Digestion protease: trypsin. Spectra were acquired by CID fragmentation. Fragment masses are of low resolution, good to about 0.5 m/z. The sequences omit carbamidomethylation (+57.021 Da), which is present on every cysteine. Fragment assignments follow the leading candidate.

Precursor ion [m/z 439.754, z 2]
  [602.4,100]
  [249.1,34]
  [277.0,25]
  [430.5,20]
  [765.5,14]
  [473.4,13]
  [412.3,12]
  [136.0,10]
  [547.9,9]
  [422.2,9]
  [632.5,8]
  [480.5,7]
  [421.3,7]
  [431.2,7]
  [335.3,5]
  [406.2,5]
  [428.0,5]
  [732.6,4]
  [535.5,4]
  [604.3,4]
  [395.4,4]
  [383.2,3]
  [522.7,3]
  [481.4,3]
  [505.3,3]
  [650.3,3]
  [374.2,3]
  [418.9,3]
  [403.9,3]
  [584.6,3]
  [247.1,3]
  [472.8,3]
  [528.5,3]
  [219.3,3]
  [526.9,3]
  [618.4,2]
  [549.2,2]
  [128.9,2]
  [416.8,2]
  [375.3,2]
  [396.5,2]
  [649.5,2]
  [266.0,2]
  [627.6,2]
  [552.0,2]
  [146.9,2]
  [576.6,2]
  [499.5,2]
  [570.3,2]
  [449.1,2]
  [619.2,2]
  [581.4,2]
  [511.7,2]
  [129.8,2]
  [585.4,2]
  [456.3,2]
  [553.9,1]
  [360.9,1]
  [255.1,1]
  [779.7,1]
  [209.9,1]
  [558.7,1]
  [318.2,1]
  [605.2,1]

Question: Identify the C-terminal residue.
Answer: Lysine, i.e. K.

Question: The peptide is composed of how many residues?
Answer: The peptide has 7 residues.

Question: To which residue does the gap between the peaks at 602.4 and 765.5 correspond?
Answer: Taking the difference yields 163.1, in agreement with tyrosine (Y), residue mass 163.1.

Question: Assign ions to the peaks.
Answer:
| m/z | ion |
|---|---|
| 374.2 | y3 +VQK |
| 473.4 | y4 +V |
| 602.4 | y5 +E |
| 765.5 | y6 +Y |
| 383.2 | y6++ |
| 277.0 | b2 +LY |
| 406.2 | b3 +E |
| 505.3 | b4 +V |
| 604.3 | b5 +V |
| 249.1 | a2 |
| 136.0 | imm(Y) |
| 605.2 | b5 M+1 |

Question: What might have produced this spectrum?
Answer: LYEVVQK (confidence 99%)

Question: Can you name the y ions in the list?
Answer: y3, y4, y5 and y6.

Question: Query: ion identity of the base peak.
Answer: The ion y5 accounts for m/z 602.4: the last 5 residues (EVVQK), charge 1+.

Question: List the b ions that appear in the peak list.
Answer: b2, b3, b4 and b5.

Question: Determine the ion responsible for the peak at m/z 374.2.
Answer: m/z: 374.2 | Ion: y3 | Description: the last 3 residues (VQK), charge 1+